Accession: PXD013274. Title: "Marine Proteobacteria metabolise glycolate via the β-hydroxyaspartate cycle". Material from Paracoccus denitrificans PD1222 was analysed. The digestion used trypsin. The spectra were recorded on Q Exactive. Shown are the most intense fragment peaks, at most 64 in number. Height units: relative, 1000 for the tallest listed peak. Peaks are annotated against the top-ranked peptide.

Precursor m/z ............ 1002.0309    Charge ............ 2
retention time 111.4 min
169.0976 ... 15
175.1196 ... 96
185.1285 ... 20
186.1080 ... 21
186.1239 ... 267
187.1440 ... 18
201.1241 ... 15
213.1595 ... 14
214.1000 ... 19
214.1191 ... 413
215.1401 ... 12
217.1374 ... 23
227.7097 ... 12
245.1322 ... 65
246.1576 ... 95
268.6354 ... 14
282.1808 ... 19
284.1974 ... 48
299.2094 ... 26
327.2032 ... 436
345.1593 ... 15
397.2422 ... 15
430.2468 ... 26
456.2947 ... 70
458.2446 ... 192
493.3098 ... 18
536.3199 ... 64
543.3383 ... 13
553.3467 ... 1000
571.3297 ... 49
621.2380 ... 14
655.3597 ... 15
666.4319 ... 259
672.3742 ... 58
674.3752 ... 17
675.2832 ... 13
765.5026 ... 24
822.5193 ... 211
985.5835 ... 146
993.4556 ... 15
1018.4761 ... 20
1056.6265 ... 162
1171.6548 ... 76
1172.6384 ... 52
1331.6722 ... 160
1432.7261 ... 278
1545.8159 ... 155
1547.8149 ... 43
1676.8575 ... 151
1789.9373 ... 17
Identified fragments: {"175.1196": "y1", "185.1285": "internal IA", "186.1239": "a2", "187.1440": "internal LT-CO", "213.1595": "internal VI", "214.1191": "b2", "215.1401": "internal LT", "217.1374": "internal IM-CO", "245.1322": "internal IM", "246.1576": "y2", "282.1808": "internal PIA", "299.2094": "a3", "327.2032": "b3", "430.2468": "a4", "456.2947": "y4", "458.2446": "b4", "536.3199": "y5-NH3", "543.3383": "a5", "553.3467": "y5", "571.3297": "b5", "666.4319": "y6", "672.3742": "b6", "765.5026": "y7", "822.5193": "y8", "985.5835": "y9", "1018.4761": "b9", "1056.6265": "y10", "1171.6548": "y11", "1331.6722": "y12", "1432.7261": "y13", "1545.8159": "y14", "1676.8575": "y15", "1789.9373": "y16"}
Proposed peptides: {"NVIMLTC(cam)DAYGVLPPIAR": "99%"}
Mods: carbamidomethylation on C7
Matched intensity: 93%
Residues whose order the peaks leave open: N1-V2, P15-I16